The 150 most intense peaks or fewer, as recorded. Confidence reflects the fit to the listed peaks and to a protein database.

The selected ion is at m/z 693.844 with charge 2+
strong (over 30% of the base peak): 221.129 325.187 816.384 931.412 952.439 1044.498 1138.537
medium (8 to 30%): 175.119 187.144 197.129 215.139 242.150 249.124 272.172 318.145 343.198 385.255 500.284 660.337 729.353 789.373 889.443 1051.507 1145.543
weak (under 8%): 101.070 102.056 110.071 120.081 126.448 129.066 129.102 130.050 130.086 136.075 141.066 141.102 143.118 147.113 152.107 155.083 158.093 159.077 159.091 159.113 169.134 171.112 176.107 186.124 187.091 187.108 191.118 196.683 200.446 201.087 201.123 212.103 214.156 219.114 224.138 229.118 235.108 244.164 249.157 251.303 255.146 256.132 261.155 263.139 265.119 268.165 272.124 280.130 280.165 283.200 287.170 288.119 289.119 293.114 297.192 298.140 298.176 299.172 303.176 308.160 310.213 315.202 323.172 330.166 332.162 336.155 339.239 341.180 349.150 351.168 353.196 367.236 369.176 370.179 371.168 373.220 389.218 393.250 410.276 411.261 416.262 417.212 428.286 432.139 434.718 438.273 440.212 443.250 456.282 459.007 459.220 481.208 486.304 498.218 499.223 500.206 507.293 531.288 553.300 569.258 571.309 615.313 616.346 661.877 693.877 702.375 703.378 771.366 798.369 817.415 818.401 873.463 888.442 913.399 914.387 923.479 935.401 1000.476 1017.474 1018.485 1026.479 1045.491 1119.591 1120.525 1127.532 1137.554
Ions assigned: 175.119 [y1]; 272.172 [y2]; 385.255 [y3]; 500.284 [y4]; 615.313 [y5]; 729.353 [y6]; 816.384 [y7]; 931.412 [y8]; 1044.498 [y9]; 1145.543 [y10]; 129.066 [b2]; 242.150 [b3]; 343.198 [b4]; 456.282 [b5]; 571.309 [b6]; 158.093 [y1-NH3]; 255.146 [y2-NH3]; 798.369 [y7-H2O]; 913.399 [y8-H2O]; 914.387 [y8-NH3]; 1026.479 [y9-H2O]; 1127.532 [y10-H2O]; 224.138 [b3-H2O]; 325.187 [b4-H2O]; 438.273 [b5-H2O]; 553.300 [b6-H2O]; 101.070 [a2]; 214.156 [a3]; 315.202 [a4]; 428.286 [a5]; 143.118 [internal-GL-CO]; 171.112 [internal-GL]; 187.144 [internal-LT-CO]; 197.129 [internal-LT-H2O]; 201.123 [internal-ID-CO]; 215.139 [internal-LT]; 229.118 [internal-ID]; 330.166 [internal-TID]; 432.139 [internal-DSND]; 443.250 [internal-LTID]
Ranking:
#1 AGLTIDSNDDLPR (confidence 99%)
Mods: none
Chemical formula: C57H95N17O23
Calculated monoisotopic mass: 1385.6787 Da
Share of listed intensity explained: 54%
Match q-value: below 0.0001
Taxon: Sordaria macrospora
Precursor neutral mass: 1385.673 Da
Probable second peptide in the scan: TFSVYEEDLQR, 2+, precursor 693.83. Ions: 249.124 [b2]; 303.176 [y2]; 336.155 [b3]; 416.262 [y3]; 531.288 [y4]; 789.373 [y6]; 952.439 [y7]; 1051.507 [y8]; 1138.537 [y9]

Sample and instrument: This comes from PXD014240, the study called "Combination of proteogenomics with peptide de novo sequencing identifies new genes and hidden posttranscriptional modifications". Source species: Sordaria macrospora. Sample conditions: strain: R19027 (wild type); genotype: wild type; genome: PRJNA391581; material: mycelium; time: 7 days; medium: BMM liquid medium; method: trypsin digestion, pH 8. Cleavage enzyme: trypsin.